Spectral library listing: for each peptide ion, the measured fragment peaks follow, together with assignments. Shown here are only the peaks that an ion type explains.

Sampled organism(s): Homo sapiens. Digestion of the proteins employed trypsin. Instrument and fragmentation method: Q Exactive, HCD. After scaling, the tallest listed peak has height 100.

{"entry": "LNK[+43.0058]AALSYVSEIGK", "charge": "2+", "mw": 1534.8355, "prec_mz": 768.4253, "mz": [129.10, 136.08, 147.11, 173.13, 183.11, 201.12, 204.13, 211.11, 217.08, 228.13, 286.15, 317.22, 382.21, 399.23, 533.29, 632.36, 795.42, 882.45, 977.52, 995.54, 1066.58, 1137.61], "intensity": [85, 96, 42, 29, 39, 50, 75, 33, 26, 65, 27, 48, 56, 57, 69, 33, 39, 100, 39, 61, 92, 77], "label": ["y1-H2O", "imm. Y", "y1", "int(LS-CO)", "int(LS-H2O)", "int(LS)", "y2", "b2-NH3", "int(SE)", "b2", "int(NK[+43.0058])", "y3", "b3-NH3", "b3", "y5", "y6", "y7", "y8", "y9-H2O", "y9", "y10", "y11"]}
Estimated confidence: 0.90